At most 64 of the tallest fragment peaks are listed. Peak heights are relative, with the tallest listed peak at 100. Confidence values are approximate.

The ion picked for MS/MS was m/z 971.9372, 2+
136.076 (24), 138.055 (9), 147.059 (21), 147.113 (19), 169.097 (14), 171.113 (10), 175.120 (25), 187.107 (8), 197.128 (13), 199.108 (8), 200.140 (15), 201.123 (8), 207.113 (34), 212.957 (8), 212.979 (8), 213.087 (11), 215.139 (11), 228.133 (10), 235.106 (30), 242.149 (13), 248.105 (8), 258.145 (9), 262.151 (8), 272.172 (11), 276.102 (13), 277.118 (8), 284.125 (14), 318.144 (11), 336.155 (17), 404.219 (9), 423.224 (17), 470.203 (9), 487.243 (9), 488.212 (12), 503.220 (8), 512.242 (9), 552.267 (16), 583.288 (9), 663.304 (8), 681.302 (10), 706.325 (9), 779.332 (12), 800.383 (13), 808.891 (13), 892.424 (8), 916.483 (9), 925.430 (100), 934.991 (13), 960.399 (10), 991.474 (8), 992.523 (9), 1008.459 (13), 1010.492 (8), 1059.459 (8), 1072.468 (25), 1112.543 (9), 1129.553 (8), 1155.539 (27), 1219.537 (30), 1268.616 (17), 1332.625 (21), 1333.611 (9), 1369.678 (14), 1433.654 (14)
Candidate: SFTC[Propionamide]TLFM[Oxidation]PFEEFEK
Certainty: 99%
Mods: propionamide on C4 and oxidation on M8
Formula: C90H127N17O27S2
Calculated monoisotopic mass: 1941.8529 Da
Precursor mass error: +3.6 ppm
Share of listed intensity explained: 45%
Backbone bonds with an ion: 11 of 14
Organism: Bos taurus
What each peak is:
mz,ion
147.113,y1
207.113,a2
235.106,b2
258.145,y2-H2O
318.144,b3-H2O
336.155,b3
423.224,y3
552.267,y4
663.304,y5-H2O
681.302,y5
706.325,b6-H2O
925.430,y7
1072.468,y8
1155.539,y9-CH4SO
1219.537,y9
1268.616,y10-CH4SO
1332.625,y10
1433.654,y11

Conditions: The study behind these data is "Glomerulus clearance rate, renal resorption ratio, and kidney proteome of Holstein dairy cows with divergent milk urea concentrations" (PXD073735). Organism of origin: Bos taurus. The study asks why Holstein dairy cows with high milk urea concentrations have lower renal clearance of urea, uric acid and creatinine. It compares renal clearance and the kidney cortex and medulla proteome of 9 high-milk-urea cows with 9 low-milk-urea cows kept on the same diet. Experimental condition: strain: German Holstein; material: kidney cortex and medulla; medium: total mixed ration, 15% crude protein. Proteins were proteolysed with trypsin. MS used: Q Exactive HF.